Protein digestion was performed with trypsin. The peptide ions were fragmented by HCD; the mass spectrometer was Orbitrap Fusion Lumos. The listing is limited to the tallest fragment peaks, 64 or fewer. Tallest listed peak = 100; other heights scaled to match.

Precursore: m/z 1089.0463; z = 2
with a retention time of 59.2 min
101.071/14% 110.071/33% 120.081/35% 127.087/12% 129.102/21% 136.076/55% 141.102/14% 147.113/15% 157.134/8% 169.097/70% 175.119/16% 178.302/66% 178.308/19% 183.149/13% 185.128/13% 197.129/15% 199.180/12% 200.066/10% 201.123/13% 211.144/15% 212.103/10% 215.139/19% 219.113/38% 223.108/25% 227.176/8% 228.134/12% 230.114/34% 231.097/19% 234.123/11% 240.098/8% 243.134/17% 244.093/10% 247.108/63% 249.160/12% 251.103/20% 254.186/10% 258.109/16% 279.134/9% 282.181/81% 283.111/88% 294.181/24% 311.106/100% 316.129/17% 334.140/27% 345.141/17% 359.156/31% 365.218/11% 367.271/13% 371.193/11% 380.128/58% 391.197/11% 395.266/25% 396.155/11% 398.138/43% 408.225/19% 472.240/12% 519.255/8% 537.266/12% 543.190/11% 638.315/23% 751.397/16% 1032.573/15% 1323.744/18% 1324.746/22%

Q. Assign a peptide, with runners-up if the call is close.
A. M(ox)YSYITQELPAIITENFK
Certainty: very high

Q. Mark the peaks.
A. y1 +K 147.113 | y2 +F 294.181 | y3 +N 408.225 | y4 +E 537.266 | y5 +T 638.315 | y6 +I 751.397 | y9 +PAI 1032.573 | b2 +M(ox)Y 311.106 | b3 +S 398.138 | y1-H2O 129.102 | y3-NH3 391.197 | y4-H2O 519.255 | b2-CH4SO 247.108 | b3-CH4SO 334.140 | b3-H2O 380.128 | b4-H2O 543.190 | a2 283.111 | int LPA 282.181 | int TEN 345.141 | int TQE 359.156 | int QEL 371.193 | int LPAI 395.266 | int ITQE 472.240 | imm Q 101.071 | imm F 120.081 | imm Y 136.076

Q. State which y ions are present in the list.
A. y1, y2, y3, y4, y5, y6 and y9.

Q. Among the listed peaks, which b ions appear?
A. b2 and b3.

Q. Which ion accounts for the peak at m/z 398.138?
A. The peak at m/z 398.138 belongs to b3, i.e. the first 3 residues (MYS), charge 1+.

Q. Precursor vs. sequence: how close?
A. Expected m/z 1089.0454; deviation +0.8 ppm.